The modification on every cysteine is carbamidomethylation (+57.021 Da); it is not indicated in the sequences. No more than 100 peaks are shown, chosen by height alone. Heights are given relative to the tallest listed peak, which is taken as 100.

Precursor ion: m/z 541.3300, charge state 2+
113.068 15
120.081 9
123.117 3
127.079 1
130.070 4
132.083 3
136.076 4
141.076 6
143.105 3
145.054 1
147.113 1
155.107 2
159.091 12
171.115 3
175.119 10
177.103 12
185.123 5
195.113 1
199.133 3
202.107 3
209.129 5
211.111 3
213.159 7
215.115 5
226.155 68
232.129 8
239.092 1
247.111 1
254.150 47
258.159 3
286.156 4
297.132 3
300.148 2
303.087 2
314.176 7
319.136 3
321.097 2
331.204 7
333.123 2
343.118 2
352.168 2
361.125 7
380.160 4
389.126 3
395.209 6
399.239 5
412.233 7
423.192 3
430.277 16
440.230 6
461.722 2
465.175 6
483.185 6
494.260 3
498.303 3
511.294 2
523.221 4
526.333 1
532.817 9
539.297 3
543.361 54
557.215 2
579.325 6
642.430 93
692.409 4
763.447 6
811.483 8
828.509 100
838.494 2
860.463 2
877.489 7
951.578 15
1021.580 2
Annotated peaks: 175.119 [y1 +R]; 430.277 [y4 +VVG]; 543.361 [y5 +L]; 642.430 [y6 +V]; 828.509 [y7 +W]; 254.150 [b2 +[+26.0157]-NL]; 440.230 [b3 +W]; 539.297 [b4 +V]; 215.115 [y2-NH3]; 526.333 [y5-NH3]; 811.483 [y7-NH3]; 226.155 [a2]; 412.233 [a3]; 532.817 [precursor-NH3++]; 213.159 [VL internal]; 258.159 [WV-CO internal]; 286.156 [WV internal]; 399.239 [LWV internal]; 159.091 [imm W]
Rank 1: [+26.0157]-NLWVLVVGR
Conf.: highly likely
PTMs: an acetaldehyde adduct on the N-terminus
Mass error: +1.0 ppm
Bond coverage: 5 of 8
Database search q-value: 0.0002
From protein: Carboxypeptidase M (CPM, P14384)
Organism: Homo sapiens
Observed mass: 1080.645 Da

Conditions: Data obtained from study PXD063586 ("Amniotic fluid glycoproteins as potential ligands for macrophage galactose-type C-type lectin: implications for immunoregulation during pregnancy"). The sample was taken from Homo sapiens. Conditions of this sample: material: amniotic fluid. The protease here was trypsin. The instrument in this experiment was Orbitrap Exploris 480.